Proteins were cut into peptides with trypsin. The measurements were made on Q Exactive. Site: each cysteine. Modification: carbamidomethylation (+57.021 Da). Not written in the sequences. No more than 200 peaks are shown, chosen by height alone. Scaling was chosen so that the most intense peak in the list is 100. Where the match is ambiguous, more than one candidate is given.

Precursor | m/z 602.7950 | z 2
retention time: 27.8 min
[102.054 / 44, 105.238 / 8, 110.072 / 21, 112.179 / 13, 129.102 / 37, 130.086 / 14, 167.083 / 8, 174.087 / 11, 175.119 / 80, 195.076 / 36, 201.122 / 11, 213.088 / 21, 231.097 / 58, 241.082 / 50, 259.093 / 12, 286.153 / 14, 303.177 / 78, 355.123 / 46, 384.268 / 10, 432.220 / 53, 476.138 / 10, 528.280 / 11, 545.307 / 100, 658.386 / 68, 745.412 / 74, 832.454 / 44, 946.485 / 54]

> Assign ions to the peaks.
102.054 a1
175.119 y1
201.122 internal-SL
231.097 a2
241.082 b2-H2O
259.093 b2
286.153 y2-NH3
303.177 y2
355.123 b3-H2O
432.220 y3
528.280 y4-NH3
545.307 y4
658.386 y5
745.412 y6
832.454 y7
946.485 y8

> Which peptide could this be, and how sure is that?
EENSSLLEQR, high, 99%

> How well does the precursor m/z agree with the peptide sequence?
Referenced to the computed m/z of 602.7938, the error is +1.9 ppm.

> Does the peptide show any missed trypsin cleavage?
None present.